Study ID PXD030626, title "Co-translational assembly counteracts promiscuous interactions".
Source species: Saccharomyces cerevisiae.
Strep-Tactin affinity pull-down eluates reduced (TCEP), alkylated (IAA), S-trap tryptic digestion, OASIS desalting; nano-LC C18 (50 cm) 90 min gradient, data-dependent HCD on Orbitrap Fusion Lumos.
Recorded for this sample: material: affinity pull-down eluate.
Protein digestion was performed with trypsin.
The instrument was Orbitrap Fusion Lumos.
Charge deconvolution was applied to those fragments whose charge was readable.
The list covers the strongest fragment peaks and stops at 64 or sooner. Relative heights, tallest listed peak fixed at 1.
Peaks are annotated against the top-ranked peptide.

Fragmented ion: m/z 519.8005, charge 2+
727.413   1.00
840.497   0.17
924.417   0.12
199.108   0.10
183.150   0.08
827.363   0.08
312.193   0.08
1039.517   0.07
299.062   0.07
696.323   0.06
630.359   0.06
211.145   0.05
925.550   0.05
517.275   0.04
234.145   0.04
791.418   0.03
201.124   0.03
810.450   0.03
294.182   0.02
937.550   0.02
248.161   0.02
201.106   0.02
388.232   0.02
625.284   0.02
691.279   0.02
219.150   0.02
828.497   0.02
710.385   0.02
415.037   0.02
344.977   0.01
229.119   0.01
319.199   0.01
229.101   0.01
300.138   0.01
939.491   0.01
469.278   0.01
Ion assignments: {"183.150": "internal-PL-CO", "199.108": "b2", "211.145": "internal-PL", "294.182": "b3-H2O", "312.193": "b3", "388.232": "y3", "469.278": "y8²⁺", "517.275": "y4", "630.359": "y5", "710.385": "y6-NH3", "727.413": "y6", "840.497": "y7", "937.550": "y8"}
Sequence: TPLPIENVR, probability 0.99
Formula: C46H79N13O14 | Monoisotopic mass: 1037.5869 Da | Intensity explained: 68% | Bond coverage: 6 of 8 | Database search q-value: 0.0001 | Protein match: Bud site selection protein 6 (BUD6, P41697) | Location: 332-340 | Species: Saccharomyces cerevisiae